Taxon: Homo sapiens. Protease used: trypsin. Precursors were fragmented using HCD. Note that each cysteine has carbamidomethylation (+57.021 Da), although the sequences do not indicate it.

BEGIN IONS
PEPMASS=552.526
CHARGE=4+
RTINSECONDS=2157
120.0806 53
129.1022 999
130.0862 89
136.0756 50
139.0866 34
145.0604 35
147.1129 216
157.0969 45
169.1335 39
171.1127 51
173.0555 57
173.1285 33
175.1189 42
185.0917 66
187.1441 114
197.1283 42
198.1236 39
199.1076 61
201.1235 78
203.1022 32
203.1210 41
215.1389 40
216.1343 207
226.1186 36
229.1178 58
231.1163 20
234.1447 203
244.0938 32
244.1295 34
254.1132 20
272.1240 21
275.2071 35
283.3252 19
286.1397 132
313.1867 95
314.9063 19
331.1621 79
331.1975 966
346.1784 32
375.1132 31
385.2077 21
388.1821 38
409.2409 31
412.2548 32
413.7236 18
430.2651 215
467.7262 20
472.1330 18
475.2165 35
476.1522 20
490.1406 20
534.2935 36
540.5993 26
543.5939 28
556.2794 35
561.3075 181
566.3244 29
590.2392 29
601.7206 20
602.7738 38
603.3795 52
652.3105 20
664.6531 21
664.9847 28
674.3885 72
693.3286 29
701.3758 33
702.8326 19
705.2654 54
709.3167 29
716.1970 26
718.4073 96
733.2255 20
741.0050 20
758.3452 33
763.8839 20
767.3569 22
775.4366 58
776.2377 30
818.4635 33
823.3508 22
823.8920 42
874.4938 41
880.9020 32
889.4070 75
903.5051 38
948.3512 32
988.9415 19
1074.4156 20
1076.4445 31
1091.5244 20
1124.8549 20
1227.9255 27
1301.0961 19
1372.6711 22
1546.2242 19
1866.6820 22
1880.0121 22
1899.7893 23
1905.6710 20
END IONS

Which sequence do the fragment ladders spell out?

For the precursor at m/z 552.526 in charge state 4+, the neutral mass is 2206.075 Da.

From a start of water plus a proton (19.018), the y ions read from the C-terminal end:
y1 147.1129: +128.0951 = K
y2 234.1447: +87.0318 = S
y3 331.1975: +97.0528 = P
y4 430.2651: +99.0676 = V
y5 561.3075: +131.0424 = M
y6 674.3885: +113.0810 = L/I
y7 775.4366: +101.0481 = T
Step from the final y ion to the whole peptide (MH+): 1431.65 = a gap (residues unknown)

b series from the N-terminal end, starting value H+ (1.007):
b2 216.1343: +215.1270 = a gap consistent with K + S
b3 331.1621: +115.0278 = maybe D
b4 388.1821: +57.0200 = G
b5 475.2165: +87.0344 = S
b6 590.2392: +115.0227 = D
b7 705.2654: +115.0262 = D
b9 948.3512: +243.0858 = a gap consistent with D + Q, or E + N, or G + W
b10 1076.4445: +128.0933 = K

From b 1076.4445, y 775.4366 and the neutral mass: 356.21 = a gap (residues unknown)

Result: {215.1270}{115.0278}GSDD{243.0858}K{356.21}TLMVPSK, incomplete where a mass is shown. Read L as L or I.

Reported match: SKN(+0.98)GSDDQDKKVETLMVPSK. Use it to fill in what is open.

SK accounts for the 215.1270 gap (calc. 215.127).
N(+0.98) accounts for the 115.0278 gap (calc. 115.027).
QD accounts for the 243.0858 gap (calc. 243.086).
KVE accounts for the 356.21 gap (calc. 356.206).
Whole peptide: calculated 2206.079 Da, measured 2206.075.

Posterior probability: 0.99
Peak identities:
129.1022 → y(1)-H2O
130.0862 → y(1)-NH3
145.0604 → internal GS
147.1129 → y(1)
157.0969 → y(3)-H2O++
169.1335 → internal VP-CO
173.0555 → internal N(+0.98)G
185.0917 → internal PS
187.1441 → internal TL-CO
197.1283 → internal VP
198.1236 → b(2)-H2O
199.1076 → b(2)-NH3
201.1235 → internal VE-CO
203.1210 → internal MV-CO
215.1389 → internal TL
216.1343 → b(2)
229.1178 → internal VE
231.1163 → internal MV
234.1447 → y(2)
244.0938 → internal DQ
244.1295 → internal KN(+0.98)
313.1867 → y(3)-H2O
331.1621 → b(3)
331.1975 → y(3)
346.1784 → internal TLM
375.1132 → internal N(+0.98)GSD
388.1821 → b(4)
412.2548 → y(4)-H2O
430.2651 → y(4)
475.2165 → b(5)
561.3075 → y(5)
566.3244 → y(10)++
590.2392 → b(6)
602.7738 → b(11)++
652.3105 → b(12)++
664.6531 → y(18)+++
664.9847 → y(18)+++ 13C
674.3885 → y(6)
705.2654 → b(7)
758.3452 → b(14)-H2O++
767.3569 → b(14)++
775.4366 → y(7)
823.8920 → b(15)++
880.9020 → b(16)-NH3++
889.4070 → b(16)++
948.3512 → b(9)
1076.4445 → b(10)